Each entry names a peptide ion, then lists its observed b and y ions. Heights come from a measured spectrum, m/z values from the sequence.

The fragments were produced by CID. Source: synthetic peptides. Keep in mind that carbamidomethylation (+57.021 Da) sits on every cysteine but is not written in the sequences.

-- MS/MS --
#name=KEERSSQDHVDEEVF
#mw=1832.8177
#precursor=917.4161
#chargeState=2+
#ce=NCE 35
# Ion m/z, I, Ion
523.240, 1, y4
543.289, 2, b4
549.252, 3, b9++
598.786, 9, b10++
638.267, 2, y5
656.300, 33, b11++
717.353, 2, b6
720.821, 20, b12++
785.342, 75, b13++
788.847, 6, y13++
834.877, 100, b14++
845.411, 8, b7
853.369, 6, y14++
874.394, 25, y7
960.438, 44, b8
989.421, 3, y8
1097.497, 9, b9
1196.565, 14, b10
1204.512, 1, y10
1291.544, 2, y11
1311.592, 15, b11
1440.635, 1, b12
1447.645, 2, y12
1576.687, 2, y13

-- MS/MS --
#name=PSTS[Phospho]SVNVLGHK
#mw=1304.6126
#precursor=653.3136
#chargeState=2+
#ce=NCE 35
# Ion m/z, I, Ion
284.172, 1, y2
286.140, 2, b3
341.193, 9, y3
427.248, 2, y8++
453.138, 3, b4
454.277, 13, y4
540.170, 2, b5
553.346, 6, y5
561.271, 5, y10++
580.261, 8, b11++
604.787, 100, y11++
639.239, 3, b6
667.389, 11, y6
753.281, 1, b7
766.457, 5, y7
852.350, 3, b8
853.489, 11, y8
965.434, 4, b9
1020.487, 3, y9
1121.535, 2, y10
1159.514, 2, b11

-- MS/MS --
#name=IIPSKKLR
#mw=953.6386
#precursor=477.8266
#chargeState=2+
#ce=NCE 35
# Ion m/z, I, Ion
175.119, 2, y1
227.175, 4, b2
288.203, 1, y2
364.742, 100, y6++
416.298, 2, y3
421.285, 3, y7++
544.393, 1, y4
631.425, 1, y5
728.478, 25, y6

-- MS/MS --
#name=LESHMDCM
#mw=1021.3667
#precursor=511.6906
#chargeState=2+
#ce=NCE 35
# Ion m/z, I, Ion
234.116, 7, b4++
243.134, 18, b2
310.089, 100, y2
330.166, 14, b3
437.165, 47, b7++
467.225, 27, b4
556.156, 16, y4
598.265, 13, b5
713.292, 41, b6
780.247, 70, y6
873.323, 52, b7
909.290, 8, y7

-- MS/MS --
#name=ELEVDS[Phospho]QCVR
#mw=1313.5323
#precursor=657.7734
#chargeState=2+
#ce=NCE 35
# Ion m/z, I, Ion
243.134, 12, b2
274.187, 25, y2
365.141, 5, y5++
372.177, 20, b3
422.655, 6, y6++
434.218, 33, y3
471.245, 17, b4
472.189, 51, y7++
536.710, 53, y8++
562.277, 30, y4
586.272, 26, b5
593.252, 37, y9++
729.275, 30, y5
844.302, 100, y6
881.329, 4, b7
943.370, 60, y7
1041.359, 5, b8
1072.413, 15, y8
1140.428, 21, b9
1185.497, 4, y9

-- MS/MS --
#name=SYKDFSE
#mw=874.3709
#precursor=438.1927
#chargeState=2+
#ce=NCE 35
# Ion m/z, I, Ion
148.060, 17, y1
235.092, 13, y2
251.103, 24, b2
313.145, 1, y5++
364.666, 3, b6++
379.198, 2, b3
382.161, 2, y3
394.677, 2, y6++
494.225, 2, b4
497.188, 4, y4
625.283, 100, y5
641.293, 15, b5
728.325, 37, b6
788.346, 2, y6

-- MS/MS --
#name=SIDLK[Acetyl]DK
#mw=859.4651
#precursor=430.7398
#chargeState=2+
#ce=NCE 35
# Ion m/z, I, Ion
201.123, 24, b2
262.140, 3, y2
316.150, 6, b3
387.224, 1, y6++
545.329, 7, y4
599.340, 1, b5
660.356, 100, y5
714.367, 1, b6

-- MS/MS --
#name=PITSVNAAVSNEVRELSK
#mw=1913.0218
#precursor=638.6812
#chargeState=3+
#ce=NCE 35
# Ion m/z, I, Ion
211.144, 2, b2
312.192, 1, b3
616.336, 2, y11++
708.876, 6, y13++
758.410, 4, y14++
801.926, 11, y15++
852.450, 100, y16++
853.478, 23, b9
908.992, 8, y17++

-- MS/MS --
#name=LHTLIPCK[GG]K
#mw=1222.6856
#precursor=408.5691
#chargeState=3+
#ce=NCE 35
# Ion m/z, I, Ion
251.150, 2, b2
289.687, 6, b5++
323.671, 100, y4++
338.213, 2, b6++
380.213, 2, y5++
389.251, 11, y2
436.755, 1, y6++
465.282, 19, b4
487.279, 3, y7++
549.281, 3, y3
555.808, 17, y8++
578.366, 30, b5
646.334, 31, y4